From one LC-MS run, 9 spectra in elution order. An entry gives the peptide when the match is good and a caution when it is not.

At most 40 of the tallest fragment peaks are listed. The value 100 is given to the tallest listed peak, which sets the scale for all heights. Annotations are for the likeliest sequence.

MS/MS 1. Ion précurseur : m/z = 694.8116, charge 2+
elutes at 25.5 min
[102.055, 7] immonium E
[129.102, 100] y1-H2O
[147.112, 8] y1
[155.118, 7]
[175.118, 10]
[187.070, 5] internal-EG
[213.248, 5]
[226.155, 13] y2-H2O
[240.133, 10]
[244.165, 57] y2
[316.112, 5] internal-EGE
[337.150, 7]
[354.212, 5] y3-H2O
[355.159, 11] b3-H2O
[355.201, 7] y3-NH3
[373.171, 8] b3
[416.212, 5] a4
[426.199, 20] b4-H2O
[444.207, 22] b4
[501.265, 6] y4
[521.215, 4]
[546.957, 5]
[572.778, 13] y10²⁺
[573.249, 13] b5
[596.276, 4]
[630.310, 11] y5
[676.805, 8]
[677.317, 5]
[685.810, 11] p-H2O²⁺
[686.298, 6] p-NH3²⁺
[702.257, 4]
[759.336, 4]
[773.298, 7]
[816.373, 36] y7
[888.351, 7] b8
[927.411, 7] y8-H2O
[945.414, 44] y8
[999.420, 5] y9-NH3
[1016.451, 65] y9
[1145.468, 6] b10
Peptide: (fo)-SEKAEGEEEQPK
How sure: high

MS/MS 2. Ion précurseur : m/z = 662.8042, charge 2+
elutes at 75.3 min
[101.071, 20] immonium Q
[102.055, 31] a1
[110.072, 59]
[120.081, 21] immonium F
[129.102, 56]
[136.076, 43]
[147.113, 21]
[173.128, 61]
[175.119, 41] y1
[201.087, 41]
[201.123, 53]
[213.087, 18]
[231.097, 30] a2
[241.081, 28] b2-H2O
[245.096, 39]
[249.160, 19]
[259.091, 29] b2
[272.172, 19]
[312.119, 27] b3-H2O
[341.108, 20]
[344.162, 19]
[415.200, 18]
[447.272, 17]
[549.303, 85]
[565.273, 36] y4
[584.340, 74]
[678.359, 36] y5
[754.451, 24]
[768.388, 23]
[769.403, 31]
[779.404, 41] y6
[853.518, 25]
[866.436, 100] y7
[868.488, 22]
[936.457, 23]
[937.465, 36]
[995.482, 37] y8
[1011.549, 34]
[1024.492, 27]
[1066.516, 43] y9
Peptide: EEAESTLQS(fo)FR
How sure: high

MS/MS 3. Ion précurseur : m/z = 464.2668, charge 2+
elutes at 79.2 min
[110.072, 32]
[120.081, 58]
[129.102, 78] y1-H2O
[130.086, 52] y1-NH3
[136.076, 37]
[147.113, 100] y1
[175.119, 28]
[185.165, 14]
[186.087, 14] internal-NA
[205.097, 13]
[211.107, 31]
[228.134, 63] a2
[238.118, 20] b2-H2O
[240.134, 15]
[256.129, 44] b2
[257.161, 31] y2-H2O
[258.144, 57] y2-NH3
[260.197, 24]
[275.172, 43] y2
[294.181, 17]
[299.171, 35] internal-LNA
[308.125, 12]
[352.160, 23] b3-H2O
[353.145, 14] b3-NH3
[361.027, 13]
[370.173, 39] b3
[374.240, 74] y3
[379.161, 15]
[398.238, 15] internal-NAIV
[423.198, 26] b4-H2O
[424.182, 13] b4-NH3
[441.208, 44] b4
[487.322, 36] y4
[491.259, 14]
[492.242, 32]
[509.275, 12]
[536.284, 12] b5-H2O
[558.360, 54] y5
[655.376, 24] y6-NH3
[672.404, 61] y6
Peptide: (fo)-NLNAIVQK
How sure: moderate

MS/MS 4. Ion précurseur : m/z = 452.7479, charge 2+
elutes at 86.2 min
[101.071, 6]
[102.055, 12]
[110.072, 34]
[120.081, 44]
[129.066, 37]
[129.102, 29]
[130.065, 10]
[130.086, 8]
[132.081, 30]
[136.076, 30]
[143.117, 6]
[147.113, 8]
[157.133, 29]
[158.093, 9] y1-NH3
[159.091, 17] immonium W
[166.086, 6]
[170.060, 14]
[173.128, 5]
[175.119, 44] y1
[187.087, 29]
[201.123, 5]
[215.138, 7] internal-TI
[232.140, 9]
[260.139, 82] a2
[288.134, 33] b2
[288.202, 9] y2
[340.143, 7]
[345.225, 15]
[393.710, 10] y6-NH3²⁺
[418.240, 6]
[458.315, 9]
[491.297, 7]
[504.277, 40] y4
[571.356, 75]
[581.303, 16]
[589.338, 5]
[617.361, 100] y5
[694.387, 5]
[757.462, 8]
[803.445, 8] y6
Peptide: TWLS(fo)TIR
How sure: low
Other contenders: TWLST(fo)IR (very low)

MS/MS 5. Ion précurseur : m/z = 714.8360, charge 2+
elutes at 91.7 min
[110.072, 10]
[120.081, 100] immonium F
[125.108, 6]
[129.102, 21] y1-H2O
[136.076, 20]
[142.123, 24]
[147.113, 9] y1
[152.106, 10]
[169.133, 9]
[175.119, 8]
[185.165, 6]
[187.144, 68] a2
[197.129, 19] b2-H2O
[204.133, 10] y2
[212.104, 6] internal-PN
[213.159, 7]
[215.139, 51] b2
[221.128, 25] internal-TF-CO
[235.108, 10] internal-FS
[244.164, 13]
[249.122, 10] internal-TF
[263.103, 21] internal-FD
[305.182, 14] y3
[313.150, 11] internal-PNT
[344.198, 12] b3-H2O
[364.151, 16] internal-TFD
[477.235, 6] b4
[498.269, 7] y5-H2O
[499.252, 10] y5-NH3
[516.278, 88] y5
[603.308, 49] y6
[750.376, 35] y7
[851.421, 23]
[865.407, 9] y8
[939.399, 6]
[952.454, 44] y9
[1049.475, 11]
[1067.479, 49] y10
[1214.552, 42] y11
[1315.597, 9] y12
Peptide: LTFDSS(fo)FSPNTGK
How sure: high

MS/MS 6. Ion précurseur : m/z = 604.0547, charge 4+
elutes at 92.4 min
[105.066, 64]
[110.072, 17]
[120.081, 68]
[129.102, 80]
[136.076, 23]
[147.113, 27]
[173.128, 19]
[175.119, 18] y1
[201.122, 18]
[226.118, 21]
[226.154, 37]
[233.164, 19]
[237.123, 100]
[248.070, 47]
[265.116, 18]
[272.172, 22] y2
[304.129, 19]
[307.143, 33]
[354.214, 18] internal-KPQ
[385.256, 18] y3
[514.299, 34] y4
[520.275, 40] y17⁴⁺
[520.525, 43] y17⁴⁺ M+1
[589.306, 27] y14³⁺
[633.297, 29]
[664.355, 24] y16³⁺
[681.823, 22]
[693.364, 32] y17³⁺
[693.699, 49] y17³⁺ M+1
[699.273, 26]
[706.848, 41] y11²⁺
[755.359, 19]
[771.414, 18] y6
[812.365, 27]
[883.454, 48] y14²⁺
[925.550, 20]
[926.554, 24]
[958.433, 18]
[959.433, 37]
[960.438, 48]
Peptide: AC(triox)ISPKPQKPWDKDAWEIPR
How sure: very low

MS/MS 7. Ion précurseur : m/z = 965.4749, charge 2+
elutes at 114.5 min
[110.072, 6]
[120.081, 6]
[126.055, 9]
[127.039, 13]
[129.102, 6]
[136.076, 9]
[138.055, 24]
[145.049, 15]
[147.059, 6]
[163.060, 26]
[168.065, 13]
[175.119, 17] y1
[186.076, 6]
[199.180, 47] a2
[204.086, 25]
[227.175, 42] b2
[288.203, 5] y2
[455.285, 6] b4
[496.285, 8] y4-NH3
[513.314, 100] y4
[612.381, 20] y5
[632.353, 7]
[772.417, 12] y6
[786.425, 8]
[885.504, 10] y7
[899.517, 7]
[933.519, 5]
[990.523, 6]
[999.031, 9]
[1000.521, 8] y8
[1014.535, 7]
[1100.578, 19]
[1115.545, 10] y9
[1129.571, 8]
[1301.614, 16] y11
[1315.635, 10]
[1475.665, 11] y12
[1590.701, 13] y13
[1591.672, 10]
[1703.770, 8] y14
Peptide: IILDC(pam)GEDDLC(cam)VPQLR
How sure: moderate

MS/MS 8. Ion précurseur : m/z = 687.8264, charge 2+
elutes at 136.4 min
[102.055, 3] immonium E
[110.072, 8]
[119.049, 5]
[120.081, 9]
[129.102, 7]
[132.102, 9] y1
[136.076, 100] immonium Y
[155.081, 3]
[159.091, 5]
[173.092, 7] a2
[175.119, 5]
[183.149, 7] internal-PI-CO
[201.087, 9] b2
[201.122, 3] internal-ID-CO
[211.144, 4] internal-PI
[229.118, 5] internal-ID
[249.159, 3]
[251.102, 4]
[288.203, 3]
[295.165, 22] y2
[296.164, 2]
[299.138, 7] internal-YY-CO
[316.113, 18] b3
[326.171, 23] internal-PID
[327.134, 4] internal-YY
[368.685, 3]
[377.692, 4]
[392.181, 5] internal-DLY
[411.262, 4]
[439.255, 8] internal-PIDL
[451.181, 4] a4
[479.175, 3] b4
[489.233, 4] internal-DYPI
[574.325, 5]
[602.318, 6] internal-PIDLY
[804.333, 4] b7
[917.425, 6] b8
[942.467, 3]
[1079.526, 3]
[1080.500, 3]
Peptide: AEDYPIDLYYL
How sure: very high

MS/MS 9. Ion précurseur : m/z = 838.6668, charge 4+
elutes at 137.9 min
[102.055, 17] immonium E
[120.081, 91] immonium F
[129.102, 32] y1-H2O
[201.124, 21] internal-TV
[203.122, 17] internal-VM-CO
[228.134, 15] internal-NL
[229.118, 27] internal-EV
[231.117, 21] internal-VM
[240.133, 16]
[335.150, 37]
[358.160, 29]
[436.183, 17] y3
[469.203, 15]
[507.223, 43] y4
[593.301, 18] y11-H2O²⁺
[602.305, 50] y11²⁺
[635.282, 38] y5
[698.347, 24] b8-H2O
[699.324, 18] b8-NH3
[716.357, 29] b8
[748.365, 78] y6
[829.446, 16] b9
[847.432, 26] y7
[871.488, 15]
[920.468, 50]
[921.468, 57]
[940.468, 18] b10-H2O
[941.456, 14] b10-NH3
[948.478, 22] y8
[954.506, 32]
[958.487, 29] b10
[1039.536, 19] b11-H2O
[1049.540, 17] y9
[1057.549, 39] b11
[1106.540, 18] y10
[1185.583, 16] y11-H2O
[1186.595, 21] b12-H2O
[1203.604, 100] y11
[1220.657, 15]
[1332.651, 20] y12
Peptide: TGTAASNLIEVFVDGQSVMVEPGTTVLQAC(cam)EK
How sure: high

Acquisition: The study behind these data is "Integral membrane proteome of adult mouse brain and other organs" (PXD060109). The sample material stems from Mus musculus. Sample conditions: genotype: wild type; material: spleen; extract: integral membrane fraction (carbonate-extracted); time: adult. The proteins had been digested by trypsin.